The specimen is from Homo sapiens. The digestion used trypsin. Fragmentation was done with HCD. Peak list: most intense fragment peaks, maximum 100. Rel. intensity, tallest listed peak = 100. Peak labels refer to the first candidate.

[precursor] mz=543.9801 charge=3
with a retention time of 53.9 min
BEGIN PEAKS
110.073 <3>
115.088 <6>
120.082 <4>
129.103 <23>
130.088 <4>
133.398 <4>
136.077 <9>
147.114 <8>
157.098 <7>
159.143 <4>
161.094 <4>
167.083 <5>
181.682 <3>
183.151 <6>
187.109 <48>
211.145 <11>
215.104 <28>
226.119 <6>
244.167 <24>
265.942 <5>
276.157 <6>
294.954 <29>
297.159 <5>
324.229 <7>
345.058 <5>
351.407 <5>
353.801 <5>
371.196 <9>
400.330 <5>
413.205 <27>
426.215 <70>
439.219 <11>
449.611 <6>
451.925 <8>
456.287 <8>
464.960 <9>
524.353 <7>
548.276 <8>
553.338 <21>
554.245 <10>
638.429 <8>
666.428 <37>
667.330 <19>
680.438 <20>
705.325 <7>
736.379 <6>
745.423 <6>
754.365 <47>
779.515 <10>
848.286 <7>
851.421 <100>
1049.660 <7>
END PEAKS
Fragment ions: 147.114 y1 +K | 276.157 y2 +E | 439.219 y3 +Y | 554.245 y4 +D | 667.330 y5 +L | 754.365 y6 +S | 851.421 y7 +P | 426.215 y7++ | 456.287 b4 | 553.338 b5 +P | 666.428 b6 +L | 779.515 b7 +L | 129.103 y1-H2O | 130.088 y1-NH3 | 638.429 a6 | 183.151 internal PL-CO | 187.109 internal DV-CO | 211.145 internal PL | 215.104 internal DV | 324.229 internal PLL | 413.205 internal PSLD | 136.077 Y immonium
What it could be:
1. LKDVPLLPSLDYEK (confident)
Molecular formula: C76H124N16O23 | Calculated monoisotopic mass: 1628.9025 Da | Error: +9.8 ppm | Share of listed intensity explained: 69% | Protein match: LisH domain-containing protein ARMC9 (ARMC9, Q7Z3E5) | Neutral mass: 1628.918 Da | Order not fixed by the main ion series: L1-V4